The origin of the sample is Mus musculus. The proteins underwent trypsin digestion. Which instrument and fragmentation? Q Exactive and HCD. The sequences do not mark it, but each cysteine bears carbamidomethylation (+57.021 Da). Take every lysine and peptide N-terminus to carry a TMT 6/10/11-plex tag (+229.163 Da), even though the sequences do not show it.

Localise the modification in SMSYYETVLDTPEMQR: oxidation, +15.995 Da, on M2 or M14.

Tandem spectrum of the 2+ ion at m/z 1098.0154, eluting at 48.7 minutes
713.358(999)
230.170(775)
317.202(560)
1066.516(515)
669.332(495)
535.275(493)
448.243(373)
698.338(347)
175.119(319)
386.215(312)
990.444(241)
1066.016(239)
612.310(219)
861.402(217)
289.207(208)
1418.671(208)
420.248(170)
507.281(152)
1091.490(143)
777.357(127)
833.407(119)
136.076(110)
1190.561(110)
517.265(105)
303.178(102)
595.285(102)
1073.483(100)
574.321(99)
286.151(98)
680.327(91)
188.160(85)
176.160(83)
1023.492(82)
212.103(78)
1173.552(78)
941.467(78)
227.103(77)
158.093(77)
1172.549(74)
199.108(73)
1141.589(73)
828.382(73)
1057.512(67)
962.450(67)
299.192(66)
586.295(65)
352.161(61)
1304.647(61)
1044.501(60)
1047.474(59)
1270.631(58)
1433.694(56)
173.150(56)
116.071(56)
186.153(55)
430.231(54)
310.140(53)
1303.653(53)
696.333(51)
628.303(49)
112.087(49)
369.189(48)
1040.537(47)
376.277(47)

b2+ at 448.243, b3+ at 535.275 and b4+ at 698.338: consistent with M14, not with M2. The site is M14: SMSYYETVLDTPEM(+15.99)QR.

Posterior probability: 99%
Fragment matches: 112.087 -> R-NH3 immonium, 136.076 -> Y immonium, 158.093 -> y1-NH3+, 175.119 -> y1+, 199.108 -> internal-TP, 227.103 -> internal-PE, 230.170 -> whole tag, 286.151 -> y2-NH3+, 289.207 -> a1+, 303.178 -> y2+, 317.202 -> b1+, 386.215 -> y3-CH4SO+, 420.248 -> a2+, 430.231 -> b2-H2O+, 448.243 -> b2+, 507.281 -> a3+, 517.265 -> b3-H2O+, 535.275 -> b3+, 612.310 -> y5-CH4SO+, 680.327 -> b4-H2O+, 698.338 -> b4+, 713.358 -> y6-CH4SO+, 777.357 -> y6+, 828.382 -> y7-CH4SO+, 833.407 -> a5+, 861.402 -> b5+, 941.467 -> y8-CH4SO+, 962.450 -> a6+, 990.444 -> b6+, 1040.537 -> y9-CH4SO+, 1066.016 -> parent-CH4SO++, 1066.516 -> parent-CH4SO++ isotope, 1073.483 -> b7-H2O+, 1091.490 -> b7+, 1141.589 -> y10-CH4SO+, 1172.549 -> b8-H2O+, 1173.552 -> b8-H2O+ isotope, 1190.561 -> b8+, 1270.631 -> y11-CH4SO+, 1303.653 -> b9+, 1304.647 -> b9+ isotope, 1418.671 -> b10+, 1433.694 -> y12-CH4SO+